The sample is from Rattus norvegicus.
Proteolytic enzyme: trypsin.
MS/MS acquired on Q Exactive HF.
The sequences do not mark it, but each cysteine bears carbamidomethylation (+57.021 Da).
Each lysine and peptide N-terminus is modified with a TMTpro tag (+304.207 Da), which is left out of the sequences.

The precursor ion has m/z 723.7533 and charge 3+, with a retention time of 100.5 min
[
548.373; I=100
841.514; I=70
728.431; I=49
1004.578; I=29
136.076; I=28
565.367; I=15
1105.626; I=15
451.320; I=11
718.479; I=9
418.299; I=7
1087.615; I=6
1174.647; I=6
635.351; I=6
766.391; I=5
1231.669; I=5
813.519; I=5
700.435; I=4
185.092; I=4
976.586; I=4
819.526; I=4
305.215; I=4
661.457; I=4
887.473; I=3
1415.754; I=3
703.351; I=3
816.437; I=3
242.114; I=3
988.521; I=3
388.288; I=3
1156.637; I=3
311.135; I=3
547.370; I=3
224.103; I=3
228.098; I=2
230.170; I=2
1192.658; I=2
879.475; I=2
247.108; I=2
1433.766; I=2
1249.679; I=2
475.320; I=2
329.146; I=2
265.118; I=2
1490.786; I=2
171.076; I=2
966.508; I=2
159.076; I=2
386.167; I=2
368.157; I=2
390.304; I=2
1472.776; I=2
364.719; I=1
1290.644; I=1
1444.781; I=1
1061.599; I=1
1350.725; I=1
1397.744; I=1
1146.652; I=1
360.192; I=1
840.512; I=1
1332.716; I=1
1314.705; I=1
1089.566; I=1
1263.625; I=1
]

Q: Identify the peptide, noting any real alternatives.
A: LFYIYTSGTTGLPK (prob. 0.99)

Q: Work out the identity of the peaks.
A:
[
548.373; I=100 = y2+
841.514; I=70 = b4+
728.431; I=49 = b3+
1004.578; I=29 = b5+
136.076; I=28 = imm. Y
565.367; I=15 = b2+
1105.626; I=15 = b6+
451.320; I=11 = y1+
718.479; I=9 = y4+
418.299; I=7 = b1+
1087.615; I=6 = b6-H2O+
1174.647; I=6 = b7-H2O+
635.351; I=6 = unassigned
766.391; I=5 = unassigned
1231.669; I=5 = b8-H2O+
813.519; I=5 = a4+
700.435; I=4 = a3+
185.092; I=4 = unassigned
976.586; I=4 = a5+
819.526; I=4 = y5+
305.215; I=4 = intact tag
661.457; I=4 = y3+
887.473; I=3 = unassigned
1415.754; I=3 = unassigned
703.351; I=3 = unassigned
816.437; I=3 = unassigned
242.114; I=3 = unassigned
988.521; I=3 = unassigned
388.288; I=3 = unassigned
1156.637; I=3 = unassigned
311.135; I=3 = unassigned
547.370; I=3 = unassigned
224.103; I=3 = unassigned
228.098; I=2 = unassigned
230.170; I=2 = unassigned
1192.658; I=2 = b7+
879.475; I=2 = unassigned
247.108; I=2 = YT-H2O internal
1433.766; I=2 = b10-H2O+
1249.679; I=2 = b8+
475.320; I=2 = unassigned
329.146; I=2 = unassigned
265.118; I=2 = YT internal
1490.786; I=2 = b11-H2O+
171.076; I=2 = unassigned
966.508; I=2 = unassigned
159.076; I=2 = GT internal
386.167; I=2 = unassigned
368.157; I=2 = unassigned
390.304; I=2 = a1+
1472.776; I=2 = unassigned
364.719; I=1 = unassigned
1290.644; I=1 = unassigned
1444.781; I=1 = unassigned
1061.599; I=1 = unassigned
1350.725; I=1 = b9+
1397.744; I=1 = unassigned
1146.652; I=1 = unassigned
360.192; I=1 = unassigned
840.512; I=1 = unassigned
1332.716; I=1 = b9-H2O+
1314.705; I=1 = unassigned
1089.566; I=1 = unassigned
1263.625; I=1 = unassigned
]
Another precursor seems to contribute: AVCMLSNTTAIAEAWAR, charge 3, m/z 723.71; its peaks: b2+ at 475.320, b3+ at 635.351, y6+ at 703.351, b4+ at 766.391, y7+ at 816.437, b5+ at 879.475, y8+ at 887.473, b6+ at 966.508, y9+ at 988.521, y10+ at 1089.566, y12+ at 1290.644